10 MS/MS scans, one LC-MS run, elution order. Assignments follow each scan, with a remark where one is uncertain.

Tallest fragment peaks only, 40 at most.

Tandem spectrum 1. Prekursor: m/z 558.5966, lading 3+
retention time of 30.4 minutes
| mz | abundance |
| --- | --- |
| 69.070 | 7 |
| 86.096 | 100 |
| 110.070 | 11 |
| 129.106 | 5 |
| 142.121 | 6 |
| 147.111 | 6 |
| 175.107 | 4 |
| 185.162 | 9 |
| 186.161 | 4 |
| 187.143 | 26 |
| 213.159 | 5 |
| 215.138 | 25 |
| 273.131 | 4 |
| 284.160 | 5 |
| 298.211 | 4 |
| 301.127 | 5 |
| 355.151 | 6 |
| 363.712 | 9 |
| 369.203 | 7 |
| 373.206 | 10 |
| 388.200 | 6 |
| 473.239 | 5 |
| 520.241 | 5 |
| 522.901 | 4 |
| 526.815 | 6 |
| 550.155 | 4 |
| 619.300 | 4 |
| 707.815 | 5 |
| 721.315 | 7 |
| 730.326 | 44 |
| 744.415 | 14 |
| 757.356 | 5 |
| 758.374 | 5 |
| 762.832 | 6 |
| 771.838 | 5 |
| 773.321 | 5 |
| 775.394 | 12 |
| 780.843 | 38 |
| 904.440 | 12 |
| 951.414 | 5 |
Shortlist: {"ITSC[Carbamidomethyl]RPSDFHYYK": "90%"}
Matched peaks: 86.096 imm. L/I; 110.070 imm. H; 147.111 y1; 187.143 a2; 215.138 b2; 273.131 internal HY-CO; 284.160 b3-H2O; 301.127 internal HY; 473.239 y3; 721.315 y11-H2O²⁺; 730.326 y11²⁺; 757.356 y5; 771.838 y12-H2O²⁺; 780.843 y12²⁺

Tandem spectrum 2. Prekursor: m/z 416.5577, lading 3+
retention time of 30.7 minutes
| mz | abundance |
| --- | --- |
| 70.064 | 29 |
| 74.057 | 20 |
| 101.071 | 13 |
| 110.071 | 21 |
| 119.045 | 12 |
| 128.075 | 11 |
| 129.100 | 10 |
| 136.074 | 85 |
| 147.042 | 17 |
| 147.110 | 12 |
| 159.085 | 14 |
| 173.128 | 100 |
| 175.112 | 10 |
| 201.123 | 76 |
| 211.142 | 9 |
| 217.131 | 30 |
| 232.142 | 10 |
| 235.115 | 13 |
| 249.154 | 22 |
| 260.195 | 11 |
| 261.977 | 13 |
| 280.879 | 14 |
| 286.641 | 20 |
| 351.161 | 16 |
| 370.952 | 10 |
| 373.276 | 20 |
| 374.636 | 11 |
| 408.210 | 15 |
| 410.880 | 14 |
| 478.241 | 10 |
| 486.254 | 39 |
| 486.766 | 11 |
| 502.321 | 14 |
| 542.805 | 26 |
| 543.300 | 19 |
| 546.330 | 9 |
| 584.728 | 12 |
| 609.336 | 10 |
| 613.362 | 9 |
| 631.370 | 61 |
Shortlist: {"YLRPQEAGWK": "90%"}
Matched peaks: 70.064 imm. P; 101.071 imm. Q; 136.074 imm. Y; 217.131 b3²⁺; 286.641 y5-H2O²⁺; 351.161 y6-NH3²⁺; 408.210 y7²⁺; 410.880 precursor-NH3³⁺; 486.254 y8²⁺; 542.805 y9²⁺

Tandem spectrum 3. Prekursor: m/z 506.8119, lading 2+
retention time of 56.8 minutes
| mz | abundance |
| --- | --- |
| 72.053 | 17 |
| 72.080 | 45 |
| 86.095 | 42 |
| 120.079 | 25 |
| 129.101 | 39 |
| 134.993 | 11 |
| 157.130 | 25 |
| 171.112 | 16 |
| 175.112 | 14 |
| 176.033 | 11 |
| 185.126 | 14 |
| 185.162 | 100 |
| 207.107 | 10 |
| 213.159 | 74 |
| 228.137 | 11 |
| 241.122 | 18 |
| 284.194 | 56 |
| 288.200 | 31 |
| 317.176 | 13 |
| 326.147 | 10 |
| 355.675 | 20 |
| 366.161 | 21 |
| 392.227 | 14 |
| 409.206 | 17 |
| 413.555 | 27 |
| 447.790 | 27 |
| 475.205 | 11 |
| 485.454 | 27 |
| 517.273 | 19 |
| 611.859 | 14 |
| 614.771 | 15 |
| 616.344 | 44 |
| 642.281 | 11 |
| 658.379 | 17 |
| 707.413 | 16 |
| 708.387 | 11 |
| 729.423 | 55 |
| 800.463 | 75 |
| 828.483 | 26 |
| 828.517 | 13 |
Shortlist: {"LVALVNDLR": "99%"}
Matched peaks: 72.080 imm. V; 86.095 imm. L/I; 171.112 internal VA; 185.126 internal AL; 185.162 a2; 213.159 b2; 284.194 b3; 288.200 y2; 392.227 y7-NH3²⁺; 517.273 y4; 616.344 y5; 707.413 b7-H2O; 708.387 b7-NH3; 729.423 y6; 800.463 y7

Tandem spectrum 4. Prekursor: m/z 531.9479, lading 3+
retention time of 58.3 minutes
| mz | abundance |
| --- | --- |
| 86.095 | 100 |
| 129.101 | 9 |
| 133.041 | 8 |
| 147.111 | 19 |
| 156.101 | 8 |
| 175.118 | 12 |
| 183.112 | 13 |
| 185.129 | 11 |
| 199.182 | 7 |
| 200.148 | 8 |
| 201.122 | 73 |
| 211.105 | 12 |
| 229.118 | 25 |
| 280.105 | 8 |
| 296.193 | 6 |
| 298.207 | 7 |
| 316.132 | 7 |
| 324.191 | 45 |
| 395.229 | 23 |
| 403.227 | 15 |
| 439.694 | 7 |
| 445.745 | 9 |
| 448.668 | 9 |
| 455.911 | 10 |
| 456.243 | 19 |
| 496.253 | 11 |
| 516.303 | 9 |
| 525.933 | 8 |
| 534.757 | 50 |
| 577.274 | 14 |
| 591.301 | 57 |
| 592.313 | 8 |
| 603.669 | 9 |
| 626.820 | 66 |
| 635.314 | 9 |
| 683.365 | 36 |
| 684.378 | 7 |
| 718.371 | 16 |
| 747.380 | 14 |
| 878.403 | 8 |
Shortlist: {"EVLALC[Carbamidomethyl]DHPAILDK": "90%"}
Matched peaks: 86.095 imm. L/I; 129.101 y1-H2O; 147.111 y1; 185.129 internal LA; 201.122 a2; 211.105 b2-H2O; 229.118 b2; 324.191 b3-H2O; 395.229 b4-H2O; 445.745 y8-H2O²⁺; 455.911 y12³⁺; 534.757 y9²⁺; 591.301 y10²⁺; 626.820 y11²⁺; 683.365 y12²⁺

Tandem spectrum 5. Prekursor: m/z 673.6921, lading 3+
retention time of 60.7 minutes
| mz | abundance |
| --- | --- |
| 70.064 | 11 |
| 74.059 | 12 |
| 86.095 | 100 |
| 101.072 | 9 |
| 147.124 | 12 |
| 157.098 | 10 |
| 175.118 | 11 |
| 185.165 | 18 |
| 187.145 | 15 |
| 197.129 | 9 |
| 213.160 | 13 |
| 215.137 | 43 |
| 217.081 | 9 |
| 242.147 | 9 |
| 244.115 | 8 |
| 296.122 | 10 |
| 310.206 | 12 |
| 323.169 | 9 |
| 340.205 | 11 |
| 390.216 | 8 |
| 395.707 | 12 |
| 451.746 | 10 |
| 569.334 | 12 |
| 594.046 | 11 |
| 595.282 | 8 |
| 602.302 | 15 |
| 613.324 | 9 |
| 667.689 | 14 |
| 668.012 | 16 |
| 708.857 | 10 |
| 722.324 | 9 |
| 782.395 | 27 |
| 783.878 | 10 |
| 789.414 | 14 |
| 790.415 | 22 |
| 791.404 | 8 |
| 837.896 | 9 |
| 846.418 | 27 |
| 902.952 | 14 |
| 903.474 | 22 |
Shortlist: {"LTLQFTEDYPNKPPTVR": "90%"}
Matched peaks: 70.064 imm. P; 74.059 imm. T; 86.095 imm. L/I; 175.118 y1; 187.145 a2; 197.129 b2-H2O; 215.137 b2; 242.147 internal LQ; 310.206 b3-H2O; 569.334 y5; 667.689 precursor-H2O³⁺; 668.012 precursor-NH3³⁺; 708.857 y12²⁺; 782.395 y13²⁺; 837.896 y14-NH3²⁺; 846.418 y14²⁺; 902.952 y15²⁺

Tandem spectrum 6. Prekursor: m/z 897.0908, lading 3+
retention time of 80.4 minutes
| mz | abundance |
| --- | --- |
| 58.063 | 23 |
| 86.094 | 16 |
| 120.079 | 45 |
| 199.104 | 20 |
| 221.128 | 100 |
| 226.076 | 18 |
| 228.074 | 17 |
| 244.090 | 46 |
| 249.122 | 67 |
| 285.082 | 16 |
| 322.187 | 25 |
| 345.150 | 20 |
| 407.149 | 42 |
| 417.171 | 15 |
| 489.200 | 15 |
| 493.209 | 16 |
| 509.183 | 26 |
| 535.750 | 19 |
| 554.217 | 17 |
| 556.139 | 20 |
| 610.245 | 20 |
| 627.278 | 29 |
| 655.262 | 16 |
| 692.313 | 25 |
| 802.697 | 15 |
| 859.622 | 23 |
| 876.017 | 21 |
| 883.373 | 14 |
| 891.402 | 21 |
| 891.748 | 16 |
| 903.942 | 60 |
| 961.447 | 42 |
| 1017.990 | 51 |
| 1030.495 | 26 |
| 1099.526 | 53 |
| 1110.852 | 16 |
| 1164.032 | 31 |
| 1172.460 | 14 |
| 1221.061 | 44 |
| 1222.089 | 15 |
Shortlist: {"TFNEYLDPIASSHFTTEGEVEFR": "90%"}
Matched peaks: 86.094 imm. L/I; 120.079 imm. F; 221.128 a2; 244.090 internal NE; 249.122 b2; 322.187 y2; 345.150 b3-H2O; 627.278 a5; 655.262 b5; 883.373 b7; 891.402 precursor-NH3³⁺; 903.942 y16²⁺; 961.447 y17²⁺; 1017.990 y18²⁺; 1099.526 y19²⁺; 1164.032 y20²⁺; 1221.061 y21²⁺

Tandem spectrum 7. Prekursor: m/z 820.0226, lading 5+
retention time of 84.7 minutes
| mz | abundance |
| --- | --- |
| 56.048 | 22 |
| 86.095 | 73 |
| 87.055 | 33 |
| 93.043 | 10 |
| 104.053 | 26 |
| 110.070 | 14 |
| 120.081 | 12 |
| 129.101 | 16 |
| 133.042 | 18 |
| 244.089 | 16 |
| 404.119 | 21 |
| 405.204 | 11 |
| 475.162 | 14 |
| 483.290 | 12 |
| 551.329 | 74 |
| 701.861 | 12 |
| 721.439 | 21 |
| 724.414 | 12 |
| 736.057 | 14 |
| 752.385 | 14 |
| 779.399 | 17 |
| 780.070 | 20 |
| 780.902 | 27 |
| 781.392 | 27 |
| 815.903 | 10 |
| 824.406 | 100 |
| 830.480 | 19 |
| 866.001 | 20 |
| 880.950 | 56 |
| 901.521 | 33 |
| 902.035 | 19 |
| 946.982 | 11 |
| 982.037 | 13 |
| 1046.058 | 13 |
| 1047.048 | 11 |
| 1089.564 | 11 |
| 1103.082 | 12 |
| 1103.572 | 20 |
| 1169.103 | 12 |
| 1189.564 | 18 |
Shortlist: {"AIGQIKPAGVEVHFIVAAC[Carbamidomethyl]ENMISGTGMRPGDIVTASNGK": "90%"}
Matched peaks: 86.095 imm. L/I; 87.055 imm. N; 104.053 imm. M; 110.070 imm. H; 120.081 imm. F; 129.101 y1-H2O; 133.042 imm. C(cam); 405.204 y4; 475.162 internal AC[Carbamidomethyl]EN; 483.290 b5; 701.861 y14²⁺; 724.414 b14²⁺; 752.385 y15²⁺; 779.399 b22³⁺; 780.902 y16²⁺; 815.903 y17-NH3²⁺; 824.406 y17²⁺; 830.480 b16²⁺; 866.001 b17²⁺; 880.950 y18²⁺; 901.521 b18²⁺; 1046.058 b20²⁺; 1103.082 b21²⁺

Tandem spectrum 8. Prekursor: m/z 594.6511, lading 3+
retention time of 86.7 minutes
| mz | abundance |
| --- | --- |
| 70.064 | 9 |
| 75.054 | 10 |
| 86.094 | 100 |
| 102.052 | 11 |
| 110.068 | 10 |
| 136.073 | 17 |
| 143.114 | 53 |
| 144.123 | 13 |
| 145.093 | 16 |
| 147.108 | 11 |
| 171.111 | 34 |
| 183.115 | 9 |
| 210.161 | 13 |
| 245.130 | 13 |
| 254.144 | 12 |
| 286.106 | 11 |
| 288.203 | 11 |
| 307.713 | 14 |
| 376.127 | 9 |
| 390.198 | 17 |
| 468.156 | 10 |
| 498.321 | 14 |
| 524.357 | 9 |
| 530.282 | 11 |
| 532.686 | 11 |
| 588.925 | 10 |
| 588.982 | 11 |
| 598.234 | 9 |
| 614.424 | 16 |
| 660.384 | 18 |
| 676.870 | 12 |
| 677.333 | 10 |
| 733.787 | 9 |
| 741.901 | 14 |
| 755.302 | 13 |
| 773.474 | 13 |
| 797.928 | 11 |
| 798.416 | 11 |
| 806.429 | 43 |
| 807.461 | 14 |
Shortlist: {"GIEMEHATDALIQLIK": "60%"}
Matched peaks: 86.094 imm. L/I; 171.111 b2; 307.713 y5²⁺; 588.982 precursor-NH3³⁺; 614.424 y5; 741.901 y13²⁺; 806.429 y14²⁺

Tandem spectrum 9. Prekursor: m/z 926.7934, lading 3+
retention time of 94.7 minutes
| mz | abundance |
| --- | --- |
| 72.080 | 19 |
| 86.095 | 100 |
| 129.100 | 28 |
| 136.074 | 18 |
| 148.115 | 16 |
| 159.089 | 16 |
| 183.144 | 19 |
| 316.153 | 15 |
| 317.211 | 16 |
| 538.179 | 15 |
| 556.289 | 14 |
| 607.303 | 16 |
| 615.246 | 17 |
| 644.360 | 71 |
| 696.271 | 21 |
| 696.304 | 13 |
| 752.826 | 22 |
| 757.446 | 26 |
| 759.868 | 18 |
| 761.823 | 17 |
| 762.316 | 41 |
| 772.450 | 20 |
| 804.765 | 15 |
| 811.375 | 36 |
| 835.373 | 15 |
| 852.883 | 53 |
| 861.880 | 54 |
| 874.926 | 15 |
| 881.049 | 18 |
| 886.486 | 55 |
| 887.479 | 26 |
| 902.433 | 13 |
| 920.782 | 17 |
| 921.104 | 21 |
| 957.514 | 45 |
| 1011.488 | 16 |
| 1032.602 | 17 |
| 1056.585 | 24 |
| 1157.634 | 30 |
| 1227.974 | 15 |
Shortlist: {"NDDEDAKEELYSLVTVAEIPTEGLK": "90%"}
Matched peaks: 72.080 imm. V; 86.095 imm. L/I; 129.100 y1-H2O; 136.074 imm. Y; 317.211 y3; 644.360 y6; 696.271 b12-H2O²⁺; 752.826 b13-H2O²⁺; 757.446 y7; 761.823 b13²⁺; 811.375 b14²⁺; 852.883 b15-H2O²⁺; 861.880 b15²⁺; 886.486 y8; 902.433 b16-H2O²⁺; 920.782 precursor-H2O³⁺; 921.104 precursor-NH3³⁺; 957.514 y9; 1056.585 y10; 1157.634 y11

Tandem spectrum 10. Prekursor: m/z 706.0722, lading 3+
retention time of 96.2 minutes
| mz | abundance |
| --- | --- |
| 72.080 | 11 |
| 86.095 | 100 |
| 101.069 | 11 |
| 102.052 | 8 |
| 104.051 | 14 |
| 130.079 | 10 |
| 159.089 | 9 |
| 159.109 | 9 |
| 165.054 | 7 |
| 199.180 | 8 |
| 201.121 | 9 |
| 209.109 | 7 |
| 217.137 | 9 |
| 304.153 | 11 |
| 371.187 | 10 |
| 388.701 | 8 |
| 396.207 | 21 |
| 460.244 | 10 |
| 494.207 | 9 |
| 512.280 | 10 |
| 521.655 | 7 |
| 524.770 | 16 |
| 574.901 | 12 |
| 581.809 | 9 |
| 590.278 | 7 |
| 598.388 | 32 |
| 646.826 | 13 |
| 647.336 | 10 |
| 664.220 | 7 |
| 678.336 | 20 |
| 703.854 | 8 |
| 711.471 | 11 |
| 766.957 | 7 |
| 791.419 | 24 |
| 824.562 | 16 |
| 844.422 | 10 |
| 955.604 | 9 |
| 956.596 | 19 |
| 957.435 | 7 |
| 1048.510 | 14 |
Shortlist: {"HAGNNLAIQEIMILPIGAIK": "99%"}
Matched peaks: 86.095 imm. L/I; 104.051 imm. M; 304.153 b6²⁺; 396.207 b8²⁺; 460.244 b9²⁺; 494.207 b5; 524.770 b10²⁺; 590.278 b6-NH3; 598.388 y6; 646.826 b12²⁺; 678.336 b7; 711.471 y7; 791.419 b8; 824.562 y8; 955.604 y9; 1048.510 b10

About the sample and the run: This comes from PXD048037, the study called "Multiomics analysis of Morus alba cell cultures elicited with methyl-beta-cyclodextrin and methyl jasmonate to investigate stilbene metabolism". Source species: Morus alba. Lyophilized cells washed, phenol protein extraction, methanol/ammonium acetate precipitation, trypsin digestion, C18 cleanup; Agilent 1290 UHPLC with AdvanceBio Peptide mapping column, 3-40% ACN gradient, 6550 iFunnel Q-TOF, Auto MS/MS top 20, label-free. Recorded for this sample: material: suspension culture cells; extract: total protein, phenol extraction, tryptic digest; treatment: control (unelicited); time: 72 h. Cleaved with trypsin. Fragmentation was carried out by CID, with 6550 iFunnel Q-TOF LC/MS as the instrument.